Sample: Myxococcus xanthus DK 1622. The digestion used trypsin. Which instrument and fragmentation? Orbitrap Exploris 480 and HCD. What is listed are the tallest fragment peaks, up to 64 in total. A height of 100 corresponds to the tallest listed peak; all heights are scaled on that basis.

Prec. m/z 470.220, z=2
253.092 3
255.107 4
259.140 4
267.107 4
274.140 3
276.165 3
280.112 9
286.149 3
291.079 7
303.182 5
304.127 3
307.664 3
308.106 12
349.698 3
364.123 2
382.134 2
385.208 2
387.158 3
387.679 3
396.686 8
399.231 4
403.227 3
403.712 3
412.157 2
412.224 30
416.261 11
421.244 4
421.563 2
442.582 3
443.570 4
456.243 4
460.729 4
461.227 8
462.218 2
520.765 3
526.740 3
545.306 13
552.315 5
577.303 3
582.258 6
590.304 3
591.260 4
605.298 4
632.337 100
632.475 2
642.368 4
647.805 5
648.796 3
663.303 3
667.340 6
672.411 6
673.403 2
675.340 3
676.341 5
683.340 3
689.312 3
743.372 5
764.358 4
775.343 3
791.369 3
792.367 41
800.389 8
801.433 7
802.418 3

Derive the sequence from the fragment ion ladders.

The 2+ precursor ion, m/z 470.220, has neutral mass 938.425 Da.

Beginning at water plus a proton (19.018), read the y ions from the C-terminus:
y2 303.182: +284.164 = a gap consistent with Q + R
y3 416.261: +113.079 = L/I
y4 545.306: +129.045 = E
y5 632.337: +87.031 = S
y6 792.367: +160.030 = C(+57.02)
What remains between the final y ion and the whole peptide (MH+)? 147.07 = F

Partial sequence: FC(+57.02)SEL{284.164}. L is written for L/I.

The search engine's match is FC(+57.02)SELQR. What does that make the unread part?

Gap 284.164 -> QR (284.160)
The peptide's calculated mass is 938.428 Da.

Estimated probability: 0.99
Peak labels:
mz,ion
280.112,a2
286.149,y2-NH3
303.182,y2
307.664,y5-H2O^2
308.106,b2
387.679,y6-H2O^2
396.686,y6^2
399.231,y3-NH3
416.261,y3
545.306,y4
632.337,y5
775.343,y6-NH3
792.367,y6